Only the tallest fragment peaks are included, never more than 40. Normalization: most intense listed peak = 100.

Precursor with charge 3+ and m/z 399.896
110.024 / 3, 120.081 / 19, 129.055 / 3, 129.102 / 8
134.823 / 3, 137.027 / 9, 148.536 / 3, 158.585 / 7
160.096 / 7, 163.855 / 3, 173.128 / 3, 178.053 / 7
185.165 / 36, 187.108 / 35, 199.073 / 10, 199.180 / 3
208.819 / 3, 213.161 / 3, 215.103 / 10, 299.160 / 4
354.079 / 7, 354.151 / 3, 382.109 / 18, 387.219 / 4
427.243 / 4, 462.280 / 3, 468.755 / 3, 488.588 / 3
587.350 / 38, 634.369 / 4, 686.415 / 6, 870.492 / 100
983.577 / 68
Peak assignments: {"y6²⁺": 387.219, "y7": 870.492, "y8": 983.577, "b2": 215.103, "y7-NH3²⁺": 427.243, "a2": 187.108, "int VI-CO": 185.165, "int VI": 213.161, "Imm-F": 120.081}
Candidates, best first:
* DVIPFPRTPR, probability 85%
Modifications: none; Elemental formula: C55H88N16O14; Theoretical neutral mass: 1196.6666 Da; Matched intensity: 63%; Bond coverage: 3 of 9; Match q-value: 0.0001; From protein: Asparagine--tRNA ligase (asnS, P58694); Observed mass: 1196.666 Da

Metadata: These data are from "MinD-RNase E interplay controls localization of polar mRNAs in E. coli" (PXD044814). Material from Escherichia coli was analysed. Sample conditions: strain: chi1488 (minicell-producing); material: minicells (cell poles); extract: anti-GFP pull-down of MS2-GFP-bound RNA, on-bead tryptic digest. Proteins were cut into peptides with trypsin. Acquisition instrument: Q Exactive Plus. Peaks come from MaxQuant's processed lists, in which most multiply charged fragments are given as 1+.